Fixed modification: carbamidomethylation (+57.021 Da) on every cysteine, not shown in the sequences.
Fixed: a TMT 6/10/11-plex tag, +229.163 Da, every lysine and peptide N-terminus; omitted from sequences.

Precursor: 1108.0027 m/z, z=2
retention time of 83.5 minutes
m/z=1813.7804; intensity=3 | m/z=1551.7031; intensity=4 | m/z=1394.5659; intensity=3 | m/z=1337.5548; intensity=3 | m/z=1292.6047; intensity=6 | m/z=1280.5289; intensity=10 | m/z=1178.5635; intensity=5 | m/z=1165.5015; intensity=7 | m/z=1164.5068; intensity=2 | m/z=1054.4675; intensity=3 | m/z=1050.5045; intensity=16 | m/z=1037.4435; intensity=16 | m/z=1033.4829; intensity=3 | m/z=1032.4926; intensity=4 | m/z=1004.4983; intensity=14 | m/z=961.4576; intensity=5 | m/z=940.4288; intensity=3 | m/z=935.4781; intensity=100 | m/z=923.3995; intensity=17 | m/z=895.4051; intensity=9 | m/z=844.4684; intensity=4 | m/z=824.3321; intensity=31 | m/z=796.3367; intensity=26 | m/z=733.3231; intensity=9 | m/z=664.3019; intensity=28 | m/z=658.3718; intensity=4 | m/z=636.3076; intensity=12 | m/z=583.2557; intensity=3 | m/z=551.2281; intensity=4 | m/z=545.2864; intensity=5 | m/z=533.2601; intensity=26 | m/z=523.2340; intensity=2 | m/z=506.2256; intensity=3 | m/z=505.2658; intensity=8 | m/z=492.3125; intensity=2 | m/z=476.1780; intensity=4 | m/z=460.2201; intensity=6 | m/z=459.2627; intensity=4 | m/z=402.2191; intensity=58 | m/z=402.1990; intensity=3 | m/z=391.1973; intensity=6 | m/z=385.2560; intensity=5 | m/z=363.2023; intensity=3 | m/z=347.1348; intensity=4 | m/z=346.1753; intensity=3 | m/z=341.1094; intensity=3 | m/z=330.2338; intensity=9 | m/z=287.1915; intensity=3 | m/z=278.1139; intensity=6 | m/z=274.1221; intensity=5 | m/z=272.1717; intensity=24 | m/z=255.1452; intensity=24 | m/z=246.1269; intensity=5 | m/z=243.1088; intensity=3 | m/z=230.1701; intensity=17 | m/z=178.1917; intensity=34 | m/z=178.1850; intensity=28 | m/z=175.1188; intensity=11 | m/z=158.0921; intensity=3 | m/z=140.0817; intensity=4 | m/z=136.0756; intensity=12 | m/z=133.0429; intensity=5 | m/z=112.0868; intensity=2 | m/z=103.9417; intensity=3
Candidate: GDMMCVNQN[Deamidated]GGYLCIPR (99%)
Elemental formula: C88[13C]4H148N25[15N]O29S4; Precursor mass error: +0.7 ppm; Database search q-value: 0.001; Species: Homo sapiens; Order taken from the database: none
Labelled peaks: 112.0868 [R-NH3 immonium], 133.0429 [C(cam) immonium], 136.0756 [Y immonium], 158.0921 [y1-NH3], 175.1188 [y1], 230.1701 [whole tag], 243.1088 [int NQ], 246.1269 [int LC-CO], 255.1452 [y2-NH3], 272.1717 [y2], 274.1221 [int LC], 278.1139 [int GGY], 287.1915 [b1], 385.2560 [y3], 391.1973 [int GGYL], 402.2191 [b2], 505.2658 [a3], 533.2601 [b3], 545.2864 [y4], 636.3076 [a4], 658.3718 [y5], 664.3019 [b4], 796.3367 [a5], 824.3321 [b5], 895.4051 [a6], 923.3995 [b6], 935.4781 [y8], 1033.4829 [y9-NH3], 1037.4435 [b7], 1050.5045 [y9], 1165.5015 [b8], 1178.5635 [y10], 1280.5289 [b9], 1292.6047 [y11], 1337.5548 [b10], 1394.5659 [b11], 1551.7031 [y13], 1813.7804 [y15]

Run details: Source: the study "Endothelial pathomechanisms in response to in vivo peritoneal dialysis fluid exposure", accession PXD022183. The sample was prepared from Homo sapiens. Digested with trypsin. Mass spectrometer: Q Exactive. Fragmentation method: HCD.